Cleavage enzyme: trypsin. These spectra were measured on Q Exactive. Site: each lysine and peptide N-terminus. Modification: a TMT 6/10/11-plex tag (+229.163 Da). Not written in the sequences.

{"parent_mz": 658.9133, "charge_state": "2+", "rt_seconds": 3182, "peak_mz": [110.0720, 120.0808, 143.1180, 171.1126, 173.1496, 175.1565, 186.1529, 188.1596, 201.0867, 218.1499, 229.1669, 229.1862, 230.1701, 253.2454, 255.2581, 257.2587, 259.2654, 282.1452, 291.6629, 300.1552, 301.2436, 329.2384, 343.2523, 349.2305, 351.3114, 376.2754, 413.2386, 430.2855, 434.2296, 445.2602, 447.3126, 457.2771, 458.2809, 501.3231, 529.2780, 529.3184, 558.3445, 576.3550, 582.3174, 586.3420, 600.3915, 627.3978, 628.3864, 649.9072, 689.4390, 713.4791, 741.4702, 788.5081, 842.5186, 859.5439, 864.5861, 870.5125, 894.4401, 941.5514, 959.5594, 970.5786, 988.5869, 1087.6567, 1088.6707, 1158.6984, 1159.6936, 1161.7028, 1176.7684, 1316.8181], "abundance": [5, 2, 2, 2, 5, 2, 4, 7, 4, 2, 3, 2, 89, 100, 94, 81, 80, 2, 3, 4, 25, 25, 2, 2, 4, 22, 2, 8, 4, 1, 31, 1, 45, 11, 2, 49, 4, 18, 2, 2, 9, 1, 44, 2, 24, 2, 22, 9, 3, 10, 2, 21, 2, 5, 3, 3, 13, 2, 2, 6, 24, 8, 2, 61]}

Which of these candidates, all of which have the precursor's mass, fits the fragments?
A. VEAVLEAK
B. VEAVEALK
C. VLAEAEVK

Select A (VEAVLEAK).

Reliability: 99%
Labelled peaks: y1 at 376.28, y2 at 447.31, y3 at 576.36, y4 at 689.44, y5 at 788.51, y6 at 859.54, y7 at 988.59, b1 at 329.24, b2 at 458.28, b3 at 529.32, b4 at 628.39, b5 at 741.47, b6 at 870.51, b7 at 941.55, y3-H2O at 558.34, y6-NH3 at 842.52, y7-H2O at 970.58, a1 at 301.24, a2 at 430.29, a3 at 501.32, a4 at 600.39, a5 at 713.48, precursor-H2O^2 at 649.91, precursor at 1316.82, EAV-H2O internal at 282.15, EAV internal at 300.16, EAVL internal at 413.24, tag ion at 230.17